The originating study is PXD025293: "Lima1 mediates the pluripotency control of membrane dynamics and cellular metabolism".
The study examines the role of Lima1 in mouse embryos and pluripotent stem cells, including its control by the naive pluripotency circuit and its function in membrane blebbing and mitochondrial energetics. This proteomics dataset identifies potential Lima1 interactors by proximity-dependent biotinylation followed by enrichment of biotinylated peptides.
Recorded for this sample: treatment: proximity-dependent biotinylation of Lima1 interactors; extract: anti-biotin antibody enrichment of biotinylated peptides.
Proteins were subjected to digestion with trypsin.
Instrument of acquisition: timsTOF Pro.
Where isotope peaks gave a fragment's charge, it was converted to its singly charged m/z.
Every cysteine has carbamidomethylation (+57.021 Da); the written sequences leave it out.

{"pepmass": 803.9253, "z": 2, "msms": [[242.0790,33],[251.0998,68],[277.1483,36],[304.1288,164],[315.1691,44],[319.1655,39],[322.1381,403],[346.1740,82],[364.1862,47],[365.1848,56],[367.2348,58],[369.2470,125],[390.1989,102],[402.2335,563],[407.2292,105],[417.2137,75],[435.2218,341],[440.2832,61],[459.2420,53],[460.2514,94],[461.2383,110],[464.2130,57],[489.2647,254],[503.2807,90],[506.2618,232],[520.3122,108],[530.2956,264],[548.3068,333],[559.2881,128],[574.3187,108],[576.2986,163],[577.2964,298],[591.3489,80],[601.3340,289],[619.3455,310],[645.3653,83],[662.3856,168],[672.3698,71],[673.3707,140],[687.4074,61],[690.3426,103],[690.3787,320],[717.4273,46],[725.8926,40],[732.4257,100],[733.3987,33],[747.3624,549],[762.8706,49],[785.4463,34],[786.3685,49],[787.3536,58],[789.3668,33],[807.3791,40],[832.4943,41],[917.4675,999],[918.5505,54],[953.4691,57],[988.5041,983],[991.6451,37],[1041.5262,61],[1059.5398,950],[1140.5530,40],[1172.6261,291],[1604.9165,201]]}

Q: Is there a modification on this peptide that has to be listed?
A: No, nothing to report.

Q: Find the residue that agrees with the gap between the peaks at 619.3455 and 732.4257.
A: Here the gap is 113.0802, a match for leucine or isoleucine (L/I) with its residue mass of 113.0841.

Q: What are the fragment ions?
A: 506.2618 y4, 619.3455 y5 +I, 732.4257 y6 +I, 489.2647 b4, 576.2986 b5 +S, 690.3426 b6 +N, 747.3624 b7 +G, 988.5041 b9 +QI, 601.3340 y5-H2O, 548.3068 a5

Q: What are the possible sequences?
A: FLIDSNGQIITTER (prob. 0.98)

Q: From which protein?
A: Protocadherin Fat 3 (Fat3, Q8BNA6), residues 2543 to 2556.

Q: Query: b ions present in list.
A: b4, b5, b6, b7 and b9.

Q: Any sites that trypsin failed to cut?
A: It has none.